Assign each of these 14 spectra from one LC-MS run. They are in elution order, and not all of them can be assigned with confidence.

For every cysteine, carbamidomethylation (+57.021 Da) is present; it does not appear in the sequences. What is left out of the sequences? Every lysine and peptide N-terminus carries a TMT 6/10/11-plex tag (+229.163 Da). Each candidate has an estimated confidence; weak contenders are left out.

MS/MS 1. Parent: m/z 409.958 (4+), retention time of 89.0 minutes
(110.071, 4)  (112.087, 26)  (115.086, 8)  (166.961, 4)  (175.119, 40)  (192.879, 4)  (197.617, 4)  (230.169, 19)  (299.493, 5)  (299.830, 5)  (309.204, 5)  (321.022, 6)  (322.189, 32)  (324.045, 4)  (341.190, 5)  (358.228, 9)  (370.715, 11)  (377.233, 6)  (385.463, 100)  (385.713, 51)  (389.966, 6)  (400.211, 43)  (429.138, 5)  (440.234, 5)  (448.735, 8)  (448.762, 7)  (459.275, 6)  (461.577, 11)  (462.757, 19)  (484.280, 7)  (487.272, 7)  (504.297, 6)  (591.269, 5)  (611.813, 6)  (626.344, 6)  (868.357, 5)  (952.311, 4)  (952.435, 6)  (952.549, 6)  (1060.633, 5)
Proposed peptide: AGERPPSASGS(ph)RR - 0.50; alternatively AGERPPSAS(ph)GSRR - 0.45
The peaks do not settle the modification site.
From protein: SAM domain-containing protein (CHLRE_01g004550v5, A0A2K3E531)
Explained peaks for the first candidate: 385.463 is p-H3PO4++++, 385.713 is p-H3PO4++++ M+1, 400.211 is y8-H3PO4++, 175.119 is y1, 322.189 is b4++, 112.087 is imm. R-NH3, 230.169 is intact tag, 462.757 is b7++, 370.715 is b5++, 358.228 is b2, 448.735 is y9-H3PO4++, 487.272 is b3, 459.275 is a3, 626.344 is b4-NH3

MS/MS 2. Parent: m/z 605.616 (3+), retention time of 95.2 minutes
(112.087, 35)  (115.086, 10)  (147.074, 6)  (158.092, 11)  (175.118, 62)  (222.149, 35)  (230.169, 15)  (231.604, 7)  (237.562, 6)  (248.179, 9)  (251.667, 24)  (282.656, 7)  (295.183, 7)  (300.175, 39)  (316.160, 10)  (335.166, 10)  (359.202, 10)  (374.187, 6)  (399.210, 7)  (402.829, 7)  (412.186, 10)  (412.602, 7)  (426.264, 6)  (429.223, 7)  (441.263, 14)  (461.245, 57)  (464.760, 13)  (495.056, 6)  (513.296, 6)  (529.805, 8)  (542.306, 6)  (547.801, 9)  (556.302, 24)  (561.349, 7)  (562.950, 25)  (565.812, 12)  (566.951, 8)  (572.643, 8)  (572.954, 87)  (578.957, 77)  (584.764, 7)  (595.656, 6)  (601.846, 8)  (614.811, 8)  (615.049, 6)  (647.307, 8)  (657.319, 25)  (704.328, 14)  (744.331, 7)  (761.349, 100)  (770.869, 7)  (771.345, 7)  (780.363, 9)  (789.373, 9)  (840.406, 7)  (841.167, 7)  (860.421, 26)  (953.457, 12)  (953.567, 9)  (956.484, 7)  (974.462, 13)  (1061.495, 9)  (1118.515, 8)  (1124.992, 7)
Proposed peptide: GRSS(ph)GSGGVGGGEGAGTR - 0.90; alternatively GRS(ph)SGSGGVGGGEGAGTR - 0.10
The peaks do not settle the modification site.
Modified residues: phosphorylation on S4; Intensity explained: 57%; Bonds covered: 10 of 17; From protein: Threonylcarbamoyl-AMP synthase (CHLRE_05g234657v5, A0A2K3DSN0)
Explained peaks for the first candidate: 761.349 is y9, 572.954 is p-H3PO4+++, 175.118 is y1, 461.245 is y5, 300.175 is b4-H3PO4++, 222.149 is b2++, 112.087 is imm. R-NH3, 860.421 is y10, 657.319 is b14-H3PO4++, 230.169 is intact tag, 704.328 is y8, 974.462 is y12, 158.092 is y1-NH3, 316.160 is y3-NH3, 412.186 is b6-H2O++, 1061.495 is y13, 647.307 is y7, 1118.515 is y14, 744.331 is y9-NH3, 584.764 is b11++, 429.223 is b8-H3PO4++, 426.264 is b2-NH3, 513.296 is b3-NH3

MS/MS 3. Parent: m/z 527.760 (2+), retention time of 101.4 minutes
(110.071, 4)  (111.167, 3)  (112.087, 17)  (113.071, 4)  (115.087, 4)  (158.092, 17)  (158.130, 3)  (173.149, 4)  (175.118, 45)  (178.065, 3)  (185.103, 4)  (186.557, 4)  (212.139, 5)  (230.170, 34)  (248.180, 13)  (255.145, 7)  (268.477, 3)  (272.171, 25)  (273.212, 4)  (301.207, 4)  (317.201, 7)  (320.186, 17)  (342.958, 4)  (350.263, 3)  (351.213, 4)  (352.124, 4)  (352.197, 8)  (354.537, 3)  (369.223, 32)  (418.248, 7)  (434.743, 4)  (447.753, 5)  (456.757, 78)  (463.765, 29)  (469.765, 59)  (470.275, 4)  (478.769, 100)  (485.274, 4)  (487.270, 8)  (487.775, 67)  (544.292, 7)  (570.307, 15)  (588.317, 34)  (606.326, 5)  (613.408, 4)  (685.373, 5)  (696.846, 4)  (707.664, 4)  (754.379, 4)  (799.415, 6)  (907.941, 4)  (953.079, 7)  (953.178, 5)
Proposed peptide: STS(ph)TPPR - 0.85; alternatively STST(ph)PPR - 0.10
The peaks do not settle the modification site.
Modified residues: phosphorylation on S3; Intensity explained: 47%; Bonds covered: 6 of 6; From protein: Uncharacterized protein (CHLRE_03g176600v5, A0A2K3DXH3)
Explained peaks for the first candidate: 478.769 is p-H3PO4++, 175.118 is y1, 588.317 is b4-H3PO4, 230.170 is intact tag, 369.223 is y3, 272.171 is y2, 112.087 is imm. R-NH3, 158.092 is y1-NH3, 487.270 is b3-H3PO4, 352.197 is y3-NH3, 255.145 is y2-NH3, 418.248 is b2, 317.201 is b1, 685.373 is b5-H3PO4, 470.275 is y4, 351.213 is y3-H2O

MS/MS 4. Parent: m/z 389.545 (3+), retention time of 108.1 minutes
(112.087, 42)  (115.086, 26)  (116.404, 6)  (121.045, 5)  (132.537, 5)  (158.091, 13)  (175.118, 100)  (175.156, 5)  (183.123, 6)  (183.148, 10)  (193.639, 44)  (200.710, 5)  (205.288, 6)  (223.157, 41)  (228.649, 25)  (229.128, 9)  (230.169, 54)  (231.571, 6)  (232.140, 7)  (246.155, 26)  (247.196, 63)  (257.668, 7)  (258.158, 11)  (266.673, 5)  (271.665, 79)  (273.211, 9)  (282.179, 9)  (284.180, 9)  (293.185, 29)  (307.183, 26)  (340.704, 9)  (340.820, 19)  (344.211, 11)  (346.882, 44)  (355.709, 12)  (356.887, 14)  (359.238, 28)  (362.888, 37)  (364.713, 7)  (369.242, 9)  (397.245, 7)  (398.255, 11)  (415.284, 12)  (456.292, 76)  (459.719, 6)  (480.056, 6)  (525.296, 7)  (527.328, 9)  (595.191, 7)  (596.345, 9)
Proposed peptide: RSS(ph)APLAR - 0.80; alternatively RS(ph)SAPLAR - 0.15
The peaks do not settle the modification site.
From protein: Uncharacterized protein (CHLRE_04g228550v5, A0A2K3DUU5)
Explained peaks for the first candidate: 175.118 is y1, 271.665 is b3-H3PO4++, 456.292 is y4, 230.169 is intact tag, 193.639 is b1++, 112.087 is imm. R-NH3, 359.238 is y3, 307.183 is b4-H3PO4++, 246.155 is y2, 228.649 is y4++, 356.887 is p-H3PO4+++, 158.091 is y1-NH3, 355.709 is b5-H3PO4++, 229.128 is y2-NH3, 282.179 is APL internal, 527.328 is y5, 596.345 is y6-H3PO4

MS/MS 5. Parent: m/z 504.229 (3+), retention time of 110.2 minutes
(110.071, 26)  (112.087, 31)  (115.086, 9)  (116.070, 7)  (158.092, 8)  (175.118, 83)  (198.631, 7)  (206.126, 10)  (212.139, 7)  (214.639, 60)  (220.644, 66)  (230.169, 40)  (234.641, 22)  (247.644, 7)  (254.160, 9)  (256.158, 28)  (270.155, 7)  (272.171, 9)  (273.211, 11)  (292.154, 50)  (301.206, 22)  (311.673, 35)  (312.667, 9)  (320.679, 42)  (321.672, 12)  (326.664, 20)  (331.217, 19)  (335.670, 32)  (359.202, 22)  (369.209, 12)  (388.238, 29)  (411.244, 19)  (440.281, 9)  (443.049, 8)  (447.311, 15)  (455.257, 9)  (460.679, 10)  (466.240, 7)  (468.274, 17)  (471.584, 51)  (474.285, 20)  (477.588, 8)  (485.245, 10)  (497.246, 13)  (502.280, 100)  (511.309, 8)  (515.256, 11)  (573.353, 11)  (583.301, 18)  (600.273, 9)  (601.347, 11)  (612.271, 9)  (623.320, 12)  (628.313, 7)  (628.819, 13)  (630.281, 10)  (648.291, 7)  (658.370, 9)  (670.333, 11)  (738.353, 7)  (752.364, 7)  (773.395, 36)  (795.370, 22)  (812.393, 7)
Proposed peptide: THDSIDSS(ph)PSR - 0.60; alternatively THDSIDS(ph)SPSR - 0.30; alternatively THDS(ph)IDSSPSR - 0.05
The peaks do not settle the modification site.
From protein: UBX domain-containing protein (CHLRE_06g293900v5, A0A2K3DQG3)
Explained peaks for the first candidate: 175.118 is y1, 292.154 is b3++, 230.169 is intact tag, 335.670 is b4++, 112.087 is imm. R-NH3, 110.071 is imm. H, 234.641 is b2++, 359.202 is y3, 326.664 is b4-H2O++, 331.217 is b1, 583.301 is b3, 468.274 is b2, 670.333 is b4, 515.256 is y5-H3PO4, 630.281 is y6-H3PO4, 440.281 is a2, 158.092 is y1-NH3

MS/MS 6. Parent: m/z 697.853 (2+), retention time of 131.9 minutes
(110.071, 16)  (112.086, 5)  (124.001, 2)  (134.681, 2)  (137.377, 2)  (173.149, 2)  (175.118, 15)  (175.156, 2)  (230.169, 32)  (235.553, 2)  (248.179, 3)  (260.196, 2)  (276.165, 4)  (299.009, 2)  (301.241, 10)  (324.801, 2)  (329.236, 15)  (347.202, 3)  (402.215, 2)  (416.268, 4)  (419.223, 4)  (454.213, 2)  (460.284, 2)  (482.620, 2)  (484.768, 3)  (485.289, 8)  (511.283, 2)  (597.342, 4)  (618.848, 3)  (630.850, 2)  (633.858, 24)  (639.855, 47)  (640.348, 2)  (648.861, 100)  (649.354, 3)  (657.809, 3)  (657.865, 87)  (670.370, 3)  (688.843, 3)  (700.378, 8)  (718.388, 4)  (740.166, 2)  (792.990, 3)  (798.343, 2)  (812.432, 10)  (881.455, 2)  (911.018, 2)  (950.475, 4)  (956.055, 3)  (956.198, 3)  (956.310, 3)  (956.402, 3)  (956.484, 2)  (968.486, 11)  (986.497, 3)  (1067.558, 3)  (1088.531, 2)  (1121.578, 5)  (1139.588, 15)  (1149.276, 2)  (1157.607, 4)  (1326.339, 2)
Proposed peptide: VSS(ph)SQHLATR - 0.98
Modified residues: phosphorylation on S3; Intensity explained: 48%; Bonds covered: 8 of 9; From protein: EF-hand domain-containing protein (CHLRE_17g735750v5, A0A2K3CRD3)
Explained peaks: 648.861 is p-H3PO4++, 230.169 is intact tag, 110.071 is imm. H, 175.118 is y1, 329.236 is b1, 968.486 is y9-H3PO4, 812.432 is y7, 301.241 is a1, 485.289 is b3-H3PO4, 700.378 is b5-H3PO4, 112.086 is imm. R-NH3, 597.342 is y5, 419.223 is b6-H3PO4++, 416.268 is b2, 276.165 is y2, 347.202 is y3, 688.843 is p-H2O++, 881.455 is y8-H3PO4, 511.283 is b8-H3PO4++, 460.284 is y4

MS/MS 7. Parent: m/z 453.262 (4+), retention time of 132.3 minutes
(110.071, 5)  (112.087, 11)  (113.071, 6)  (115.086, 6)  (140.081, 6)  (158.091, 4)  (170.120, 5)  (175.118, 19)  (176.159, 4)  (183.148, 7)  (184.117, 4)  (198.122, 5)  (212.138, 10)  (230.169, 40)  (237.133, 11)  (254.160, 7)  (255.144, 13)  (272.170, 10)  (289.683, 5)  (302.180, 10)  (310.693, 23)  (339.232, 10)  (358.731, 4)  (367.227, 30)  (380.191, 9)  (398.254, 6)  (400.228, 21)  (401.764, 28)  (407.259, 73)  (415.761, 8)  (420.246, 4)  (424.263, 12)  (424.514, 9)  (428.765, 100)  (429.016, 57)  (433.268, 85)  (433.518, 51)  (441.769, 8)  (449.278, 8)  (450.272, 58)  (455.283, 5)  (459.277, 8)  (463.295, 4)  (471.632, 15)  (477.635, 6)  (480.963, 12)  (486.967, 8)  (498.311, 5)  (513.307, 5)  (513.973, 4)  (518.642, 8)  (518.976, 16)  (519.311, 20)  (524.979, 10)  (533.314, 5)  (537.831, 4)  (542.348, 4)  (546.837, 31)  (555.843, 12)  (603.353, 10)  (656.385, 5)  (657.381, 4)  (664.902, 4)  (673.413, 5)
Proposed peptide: HPRPIS(ph)PSKPR - 0.95
Modified residues: phosphorylation on S6; Intensity explained: 56%; Bonds covered: 7 of 10; From protein: Uncharacterized protein (CHLRE_12g555950v5, A0A2K3D5V4)
Explained peaks: 428.765 is p-H3PO4++++, 407.259 is y5++, 450.272 is b6-H3PO4++, 429.016 is p-H3PO4++++ M+1, 230.169 is intact tag, 546.837 is y8-H3PO4++, 367.227 is b1, 310.693 is b3++, 175.118 is y1, 255.144 is y2-NH3, 112.087 is imm. R-NH3, 302.180 is b3-NH3++, 272.170 is y2, 339.232 is a1, 603.353 is b3-NH3, 415.761 is b5++, 441.769 is y6-H3PO4++, 254.160 is y2-H2O, 398.254 is y5-H2O++, 498.311 is y7-H3PO4++, 673.413 is y10-H3PO4++, 110.071 is imm. H, 158.091 is y1-NH3, 184.117 is b1++, 542.348 is PSK internal, 358.731 is y4++

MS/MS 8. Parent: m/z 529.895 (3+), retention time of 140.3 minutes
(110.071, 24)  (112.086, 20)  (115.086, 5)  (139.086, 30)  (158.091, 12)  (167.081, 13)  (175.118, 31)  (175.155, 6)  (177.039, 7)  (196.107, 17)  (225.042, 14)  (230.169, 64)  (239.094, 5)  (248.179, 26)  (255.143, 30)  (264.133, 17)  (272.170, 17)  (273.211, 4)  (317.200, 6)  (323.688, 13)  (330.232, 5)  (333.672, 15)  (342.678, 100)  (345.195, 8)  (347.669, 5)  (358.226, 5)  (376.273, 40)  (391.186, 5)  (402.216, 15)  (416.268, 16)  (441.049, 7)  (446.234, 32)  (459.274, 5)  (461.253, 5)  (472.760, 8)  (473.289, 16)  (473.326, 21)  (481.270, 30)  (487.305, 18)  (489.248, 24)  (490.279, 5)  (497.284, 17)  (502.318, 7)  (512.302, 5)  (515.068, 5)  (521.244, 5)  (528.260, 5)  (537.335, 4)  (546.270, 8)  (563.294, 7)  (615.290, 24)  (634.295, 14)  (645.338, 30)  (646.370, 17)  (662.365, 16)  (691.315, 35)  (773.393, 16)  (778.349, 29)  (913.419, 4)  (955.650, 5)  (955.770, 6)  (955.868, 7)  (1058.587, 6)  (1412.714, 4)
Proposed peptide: DGSGS(ph)PSGGMSSPR - 0.98
Modified residues: phosphorylation on S5; Intensity explained: 37%; Bonds covered: 10 of 13
Explained peaks: 230.169 is intact tag, 691.315 is y7, 446.234 is y4, 175.118 is y1, 255.143 is y2-NH3, 778.349 is y8, 489.248 is b3, 615.290 is b5-H3PO4, 112.086 is imm. R-NH3, 272.170 is y2, 402.216 is b2, 634.295 is y6, 158.091 is y1-NH3, 546.270 is b4, 345.195 is b1, 317.200 is a1, 461.253 is a3, 528.260 is b4-H2O, 913.419 is b9-H3PO4

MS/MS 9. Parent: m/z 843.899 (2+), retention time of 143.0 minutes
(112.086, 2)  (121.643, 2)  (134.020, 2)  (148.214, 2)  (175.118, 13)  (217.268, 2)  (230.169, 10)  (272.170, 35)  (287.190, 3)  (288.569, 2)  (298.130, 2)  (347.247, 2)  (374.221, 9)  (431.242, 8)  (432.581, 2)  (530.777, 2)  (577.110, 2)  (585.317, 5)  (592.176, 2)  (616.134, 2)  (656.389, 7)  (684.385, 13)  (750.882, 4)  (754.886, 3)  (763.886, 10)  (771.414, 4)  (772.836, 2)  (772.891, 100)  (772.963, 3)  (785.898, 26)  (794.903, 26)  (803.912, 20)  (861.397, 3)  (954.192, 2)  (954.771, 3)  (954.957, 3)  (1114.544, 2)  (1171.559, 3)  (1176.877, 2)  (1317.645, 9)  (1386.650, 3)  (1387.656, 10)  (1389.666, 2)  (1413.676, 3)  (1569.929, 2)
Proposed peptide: GSGPGVSTSTSTS(ph)PR - 0.90
Modified residues: phosphorylation on S13; Intensity explained: 39%; Bonds covered: 8 of 14; From protein: OTU domain-containing protein (CHLRE_09g392250v5, A0A2K3DDE7)
Explained peaks: 272.170 is y2, 794.903 is p-H3PO4++, 684.385 is b6, 175.118 is y1, 230.169 is intact tag, 374.221 is b2, 1317.645 is b13-H3PO4, 431.242 is b3, 656.389 is a6, 585.317 is b5, 771.414 is b7, 287.190 is b1, 112.086 is imm. R-NH3

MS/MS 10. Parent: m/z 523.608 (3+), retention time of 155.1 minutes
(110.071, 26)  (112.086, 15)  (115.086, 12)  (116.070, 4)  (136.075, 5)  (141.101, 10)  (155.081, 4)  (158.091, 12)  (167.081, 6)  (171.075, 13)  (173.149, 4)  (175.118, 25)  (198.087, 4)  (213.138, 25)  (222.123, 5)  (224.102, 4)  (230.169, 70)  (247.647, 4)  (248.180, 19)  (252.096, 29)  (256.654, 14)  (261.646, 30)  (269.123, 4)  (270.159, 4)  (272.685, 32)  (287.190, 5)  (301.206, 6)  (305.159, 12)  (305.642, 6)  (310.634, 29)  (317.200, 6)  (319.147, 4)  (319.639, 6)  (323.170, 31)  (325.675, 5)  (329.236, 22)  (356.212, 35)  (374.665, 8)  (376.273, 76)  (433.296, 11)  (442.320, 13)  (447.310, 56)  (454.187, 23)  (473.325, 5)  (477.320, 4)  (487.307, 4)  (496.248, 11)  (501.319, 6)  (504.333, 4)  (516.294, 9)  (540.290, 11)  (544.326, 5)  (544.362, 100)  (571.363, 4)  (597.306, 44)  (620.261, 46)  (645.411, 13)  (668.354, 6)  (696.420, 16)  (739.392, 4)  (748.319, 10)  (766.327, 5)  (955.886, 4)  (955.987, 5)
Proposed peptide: GS(ph)PSQASTPAK - 0.99
Modified residues: phosphorylation on S2; Intensity explained: 47%; Bonds covered: 7 of 10; From protein: Nuclear gene (Q39605)
Explained peaks: 544.362 is y3, 376.273 is y1, 230.169 is intact tag, 447.310 is y2, 620.261 is b4-H2O, 356.212 is b2-H3PO4, 272.685 is y3++, 454.187 is b2, 645.411 is y4, 540.290 is b4-H3PO4, 748.319 is b5-H2O, 668.354 is b5-H3PO4, 287.190 is b1, 766.327 is b5, 739.392 is b6-H3PO4

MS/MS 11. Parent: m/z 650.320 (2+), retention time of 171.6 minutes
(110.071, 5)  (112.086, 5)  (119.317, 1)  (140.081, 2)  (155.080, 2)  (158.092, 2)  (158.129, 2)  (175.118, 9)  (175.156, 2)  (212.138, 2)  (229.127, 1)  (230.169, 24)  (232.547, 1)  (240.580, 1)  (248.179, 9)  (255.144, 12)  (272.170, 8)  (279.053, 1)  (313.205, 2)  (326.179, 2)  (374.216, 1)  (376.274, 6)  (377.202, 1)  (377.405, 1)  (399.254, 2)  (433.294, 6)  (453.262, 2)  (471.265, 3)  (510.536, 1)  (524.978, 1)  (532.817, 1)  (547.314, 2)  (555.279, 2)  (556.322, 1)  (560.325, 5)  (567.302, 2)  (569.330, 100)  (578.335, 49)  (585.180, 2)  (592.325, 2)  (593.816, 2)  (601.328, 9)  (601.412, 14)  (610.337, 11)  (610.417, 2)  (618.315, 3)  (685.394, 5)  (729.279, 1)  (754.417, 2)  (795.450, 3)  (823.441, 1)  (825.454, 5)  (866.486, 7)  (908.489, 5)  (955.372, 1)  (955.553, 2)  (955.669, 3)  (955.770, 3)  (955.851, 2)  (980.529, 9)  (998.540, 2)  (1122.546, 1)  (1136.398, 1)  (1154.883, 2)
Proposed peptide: M(ox)AS(ph)ITGAAPR - 0.98
Modified residues: oxidation on M1 and phosphorylation on S3; Intensity explained: 24%; Bonds covered: 5 of 9; From protein: Guanylate cyclase domain-containing protein (CHLRE_01g030500v5, A0A2K3E6N8)
Explained peaks: 230.169 is intact tag, 255.144 is y2-NH3, 601.328 is p-H3PO4++, 175.118 is y1, 272.170 is y2, 825.454 is y9-H3PO4, 685.394 is y7, 112.086 is imm. R-NH3, 471.265 is y5, 618.315 is p-CH4SO++, 754.417 is y8-H3PO4, 158.092 is y1-NH3, 326.179 is y3-NH3, 555.279 is y6-NH3, 377.202 is b1

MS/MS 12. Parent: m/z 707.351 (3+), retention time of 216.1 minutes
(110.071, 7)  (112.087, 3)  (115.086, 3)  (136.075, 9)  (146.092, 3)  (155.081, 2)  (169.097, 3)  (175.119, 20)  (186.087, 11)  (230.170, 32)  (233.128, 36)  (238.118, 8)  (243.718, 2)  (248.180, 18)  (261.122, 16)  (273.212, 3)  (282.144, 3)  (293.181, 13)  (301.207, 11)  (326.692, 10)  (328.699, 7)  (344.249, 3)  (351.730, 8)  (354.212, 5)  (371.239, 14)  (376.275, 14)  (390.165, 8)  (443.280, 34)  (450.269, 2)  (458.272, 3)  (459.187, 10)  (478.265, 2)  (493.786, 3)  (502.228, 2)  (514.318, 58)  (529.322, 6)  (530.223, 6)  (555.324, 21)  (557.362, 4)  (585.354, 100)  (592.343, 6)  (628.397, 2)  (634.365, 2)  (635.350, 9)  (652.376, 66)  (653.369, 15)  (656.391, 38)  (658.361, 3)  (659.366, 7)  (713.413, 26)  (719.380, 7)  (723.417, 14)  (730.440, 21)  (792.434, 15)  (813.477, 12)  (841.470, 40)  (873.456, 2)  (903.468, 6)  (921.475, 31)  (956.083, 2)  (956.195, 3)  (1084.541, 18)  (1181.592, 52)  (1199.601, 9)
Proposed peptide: AAAAAAGQPYES(ph)APPSPVR - 0.99
Modified residues: phosphorylation on S12; Intensity explained: 77%; Bonds covered: 13 of 18; From protein: Uncharacterized protein (CHLRE_06g275950v5, A0A2K3DNN1)
Explained peaks: 585.354 is b5, 652.376 is y6, 514.318 is b4, 1181.592 is y11-H3PO4, 841.470 is b8, 656.391 is b6, 233.128 is PY-CO internal, 443.280 is b3, 230.170 is intact tag, 921.475 is y9-H3PO4, 713.413 is b7, 555.324 is y5, 175.119 is y1, 261.122 is PY internal, 792.434 is y8-H3PO4, 371.239 is y3, 723.417 is y7, 813.477 is a8, 301.207 is b1, 186.087 is GQ internal, 326.692 is y6++, 635.350 is y6-NH3, 136.075 is imm. Y, 390.165 is PYE internal, 354.212 is y3-NH3, 557.362 is a5, 169.097 is AP internal, 282.144 is PPS internal, 458.272 is y4, 344.249 is a2, 273.212 is a1, 112.087 is imm. R-NH3, 478.265 is PPSPV internal, 628.397 is a6, 634.365 is y6-H2O

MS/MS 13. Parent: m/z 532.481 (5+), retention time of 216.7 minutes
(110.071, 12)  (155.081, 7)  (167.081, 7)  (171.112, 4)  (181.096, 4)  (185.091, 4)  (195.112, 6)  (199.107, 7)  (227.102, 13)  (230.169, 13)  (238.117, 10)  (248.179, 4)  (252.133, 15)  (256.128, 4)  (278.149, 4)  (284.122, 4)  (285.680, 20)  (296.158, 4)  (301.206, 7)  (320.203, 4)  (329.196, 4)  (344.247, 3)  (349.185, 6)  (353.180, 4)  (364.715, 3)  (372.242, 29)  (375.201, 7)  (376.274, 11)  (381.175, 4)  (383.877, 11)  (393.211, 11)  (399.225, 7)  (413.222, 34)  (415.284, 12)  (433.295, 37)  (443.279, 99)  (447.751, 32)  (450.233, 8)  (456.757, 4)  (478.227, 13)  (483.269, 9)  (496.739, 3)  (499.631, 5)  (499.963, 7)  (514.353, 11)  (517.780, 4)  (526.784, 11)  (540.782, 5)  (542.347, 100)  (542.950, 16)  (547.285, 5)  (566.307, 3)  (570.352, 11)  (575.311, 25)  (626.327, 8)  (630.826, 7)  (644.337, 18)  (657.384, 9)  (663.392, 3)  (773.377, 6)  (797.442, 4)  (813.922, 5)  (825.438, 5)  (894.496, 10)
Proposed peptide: AAAVPPPTPPGPEPSAPS(ph)ASHGK - 0.99
Modified residues: phosphorylation on S18; Intensity explained: 80%; Bonds covered: 10 of 22; From protein: adenylate kinase (CHLRE_12g519950v5, A0A2K3D425)
Explained peaks: 542.347 is b4, 443.279 is b3, 433.295 is y2, 447.751 is y7-H3PO4++, 372.242 is b2, 575.311 is y10-H3PO4++, 285.680 is y3++, 252.133 is PPG internal, 230.169 is intact tag, 478.227 is PPGPE internal, 227.102 is PE internal, 110.071 is imm. H, 415.284 is a3, 393.211 is PPPT internal, 526.784 is y9-H3PO4++, 570.352 is y3, 514.353 is a4, 376.274 is y1, 238.117 is PSA-H2O internal, 894.496 is y7-H3PO4, 483.269 is y8-H3PO4++, 657.384 is y4, 450.233 is PTPPG internal, 167.081 is PS-H2O internal, 301.206 is b1, 199.107 is PT internal, 399.225 is y6-H3PO4++, 155.081 is PG internal, 349.185 is PPGP internal, 195.112 is PP internal, 547.285 is PPTPPG internal, 813.922 is y15-H3PO4++, 381.175 is PGPE internal, 296.158 is PPT internal, 181.096 is PT-H2O internal, 278.149 is PPT-H2O internal, 797.442 is y6-H3PO4, 329.196 is y4++, 185.091 is PS internal, 171.112 is AV internal, 284.122 is GPE internal, 256.128 is PSA internal, 353.180 is TPPG internal, 496.739 is y7++, 364.715 is y5++, 344.247 is a2

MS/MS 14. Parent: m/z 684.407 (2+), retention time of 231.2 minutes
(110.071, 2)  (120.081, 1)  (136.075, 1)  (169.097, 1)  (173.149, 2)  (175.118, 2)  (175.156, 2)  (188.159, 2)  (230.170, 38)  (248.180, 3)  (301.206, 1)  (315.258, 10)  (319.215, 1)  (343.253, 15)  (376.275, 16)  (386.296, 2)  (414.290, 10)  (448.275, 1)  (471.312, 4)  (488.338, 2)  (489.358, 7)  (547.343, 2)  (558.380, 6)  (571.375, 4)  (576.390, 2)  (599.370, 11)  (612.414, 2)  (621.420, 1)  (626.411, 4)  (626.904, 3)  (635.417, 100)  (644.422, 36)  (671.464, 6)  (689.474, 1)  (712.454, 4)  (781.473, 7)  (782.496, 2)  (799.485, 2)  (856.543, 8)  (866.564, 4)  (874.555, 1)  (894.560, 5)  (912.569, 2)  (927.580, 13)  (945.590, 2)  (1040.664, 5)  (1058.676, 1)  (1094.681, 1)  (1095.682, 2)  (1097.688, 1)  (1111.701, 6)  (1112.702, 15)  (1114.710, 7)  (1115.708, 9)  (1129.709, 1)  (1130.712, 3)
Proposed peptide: LAGQLS(ph)IK - 0.99
Modified residues: phosphorylation on S6; Intensity explained: 66%; Bonds covered: 7 of 7; From protein: Uncharacterized protein (CHLRE_03g153700v5, A0A2K3DVV8)
Explained peaks: 635.417 is p-H3PO4++, 230.170 is intact tag, 376.275 is y1, 343.253 is b1, 927.580 is y7-H3PO4, 599.370 is b4, 315.258 is a1, 414.290 is b2, 856.543 is y6-H3PO4, 781.473 is b6-H3PO4, 489.358 is y2, 671.464 is y4-H3PO4, 558.380 is y3-H3PO4, 894.560 is b7-H3PO4, 471.312 is b3, 712.454 is b5, 571.375 is a4, 386.296 is a2

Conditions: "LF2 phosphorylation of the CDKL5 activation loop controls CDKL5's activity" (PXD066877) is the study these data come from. Sample species: Chlamydomonas reinhardtii. The peptides result from digestion with trypsin. Method used for fragmentation: HCD.